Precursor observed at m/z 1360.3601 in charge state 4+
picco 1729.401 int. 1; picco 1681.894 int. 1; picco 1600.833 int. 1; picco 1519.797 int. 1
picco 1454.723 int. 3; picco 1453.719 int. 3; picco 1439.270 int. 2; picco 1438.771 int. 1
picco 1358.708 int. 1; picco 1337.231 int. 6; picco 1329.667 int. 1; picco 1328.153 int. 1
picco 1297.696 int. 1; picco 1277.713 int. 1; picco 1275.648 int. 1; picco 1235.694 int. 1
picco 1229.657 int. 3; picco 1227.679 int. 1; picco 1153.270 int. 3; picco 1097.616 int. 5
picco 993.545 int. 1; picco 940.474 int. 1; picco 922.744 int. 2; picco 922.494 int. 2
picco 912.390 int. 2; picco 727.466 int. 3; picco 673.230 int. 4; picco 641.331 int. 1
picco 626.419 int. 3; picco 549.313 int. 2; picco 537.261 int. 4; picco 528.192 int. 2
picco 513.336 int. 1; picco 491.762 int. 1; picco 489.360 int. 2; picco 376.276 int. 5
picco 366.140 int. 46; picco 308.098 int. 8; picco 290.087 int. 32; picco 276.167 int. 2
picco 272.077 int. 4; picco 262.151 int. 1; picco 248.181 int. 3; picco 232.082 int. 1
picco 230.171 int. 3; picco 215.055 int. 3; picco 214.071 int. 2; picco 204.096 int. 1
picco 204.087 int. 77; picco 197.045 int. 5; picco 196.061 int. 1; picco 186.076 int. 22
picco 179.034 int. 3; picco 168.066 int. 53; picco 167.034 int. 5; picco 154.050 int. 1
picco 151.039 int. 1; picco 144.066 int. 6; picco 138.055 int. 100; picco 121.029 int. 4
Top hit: [TMT6plex]-VN[Glycan:HexNAc6Hex7NeuGc2]LSFPSAQSLPASDTHLK[TMT6plex] selected as M+1 (confidence 0.90)
Modifications: a TMT 6/10/11-plex tag on the N-terminus, an N-glycan of composition HexNAc6Hex7NeuGc2 on N2 and a TMT 6/10/11-plex tag on K19
Chemical formula: C217[13C]8H364N34[15N]2O116
Share of listed intensity explained: 83%
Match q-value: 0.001
Measured neutral mass: 5437.411 Da (M+1 peak)
Residues whose order the peaks leave open: V1-L11, P12-D15
Marked peaks: 138.055 HexNAc fragment oxonium | 144.066 HexNAc fragment oxonium | 168.066 HexNAc-2H2O oxonium | 186.076 HexNAc-H2O oxonium | 204.087 HexNAc oxonium | 230.171 intact tag | 290.087 NeuGc-H2O oxonium | 308.098 NeuGc oxonium | 366.140 HexHexNAc oxonium | 376.276 y1+ | 489.360 y2+ | 528.192 Hex2HexNAc oxonium | 549.313 y8++ | 626.419 y3+ | 727.466 y4+ | 1097.616 y8+ | 1235.694 Y0++ | 1337.231 Y1++ | 1438.771 Y2++ | 1439.270 Y2++ M+1 | 1519.797 Y3++ | 1600.833 Y4++

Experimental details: The sample is from Mus musculus. Sample conditions: strain: NOD; fraction: HiRIEF fraction 01. The peptides come from proteins digested with trypsin. Fragment spectra were generated by HCD and measured on Q Exactive HF.